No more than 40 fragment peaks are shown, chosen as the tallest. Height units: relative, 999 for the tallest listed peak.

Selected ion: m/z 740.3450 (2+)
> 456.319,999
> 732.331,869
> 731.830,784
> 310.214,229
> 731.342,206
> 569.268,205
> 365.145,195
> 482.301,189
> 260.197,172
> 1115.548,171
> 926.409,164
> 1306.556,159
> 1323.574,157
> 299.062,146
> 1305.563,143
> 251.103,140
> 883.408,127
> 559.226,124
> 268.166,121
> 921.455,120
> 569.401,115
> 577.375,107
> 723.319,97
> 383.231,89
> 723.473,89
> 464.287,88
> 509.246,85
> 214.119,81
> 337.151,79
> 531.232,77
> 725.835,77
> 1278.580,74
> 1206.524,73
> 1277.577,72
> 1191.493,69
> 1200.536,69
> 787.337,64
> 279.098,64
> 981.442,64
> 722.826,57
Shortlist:
1. NVEGHPYVSWNR and a sodium ion in place of a proton (+21.982 Da), position not fixed by the fragments	35%
Precursor neutral mass: 1478.675 Da
Assigned peaks: 921.455 (y7) | 1115.548 (y9) | 214.119 (b2) | 365.145 (b3) | 559.226 (b5) | 1305.563 (b11) | 337.151 (a3) | 531.232 (a5) | 1277.577 (a11) | 731.342 (precursor-H2O(2+)) | 731.830 (precursor-NH3(2+)) | 732.331 (precursor-NH3(2+) isotope) | 1278.580 (a11 isotope) | 1306.556 (b11 isotope)

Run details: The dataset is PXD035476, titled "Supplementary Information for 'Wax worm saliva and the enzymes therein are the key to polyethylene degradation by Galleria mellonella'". Sample: Galleria mellonella. The study asks whether wax worm (Galleria mellonella larva) saliva and its enzymes oxidize and depolymerize polyethylene. Saliva proteins were profiled by shotgun proteomics, and fractions from size exclusion and ion exchange chromatography were analysed to narrow down candidate oxidases. Conditions of this sample: material: saliva; time: larva; medium: beeswax. Digested with trypsin. Analysis was carried out on Q Exactive HF.